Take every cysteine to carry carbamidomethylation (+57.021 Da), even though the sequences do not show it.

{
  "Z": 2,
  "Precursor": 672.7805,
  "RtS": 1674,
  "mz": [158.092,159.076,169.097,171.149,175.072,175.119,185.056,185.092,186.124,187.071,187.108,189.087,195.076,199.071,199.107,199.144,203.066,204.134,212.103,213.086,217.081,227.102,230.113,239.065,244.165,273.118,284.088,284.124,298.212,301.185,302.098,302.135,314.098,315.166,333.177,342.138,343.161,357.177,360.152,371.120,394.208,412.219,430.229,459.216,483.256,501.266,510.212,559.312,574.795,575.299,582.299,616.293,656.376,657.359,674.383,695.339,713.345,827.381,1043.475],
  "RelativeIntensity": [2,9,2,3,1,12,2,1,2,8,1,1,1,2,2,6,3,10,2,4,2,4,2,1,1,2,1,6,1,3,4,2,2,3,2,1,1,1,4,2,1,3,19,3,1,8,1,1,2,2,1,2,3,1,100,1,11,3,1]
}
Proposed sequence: DADSQ[Deamidated]NPDAPEGK, probability 0.90; alternatively DADSQN[Deamidated]PDAPEGK, probability 0.10
Positional isomers that this scan does not fully resolve.
Mods: deamidation on Q5; Formula: C53H81N15O26; Explained intensity: 34%; Bond coverage: 9 of 12; Protein match: Coatomer subunit alpha (COPA, P53621); Species: Homo sapiens; Neutral mass: 1343.546 Da
Fragment matches under the best match: 159.076 a2 | 186.124 y2-H2O | 187.071 b2 | 187.108 y2-NH3 | 204.134 y2 | 284.088 b3-H2O | 284.124 PDA internal | 302.098 b3 | 315.166 y3-H2O | 333.177 y3 | 357.177 y7++ | 371.120 b4-H2O | 412.219 y4-H2O | 430.229 y4 | 483.256 y5-H2O | 501.266 y5 | 616.293 y6 | 695.339 y7-H2O | 713.345 y7 | 827.381 y8

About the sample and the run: The material is from Homo sapiens. Protease: trypsin. Peptide fragmentation: HCD.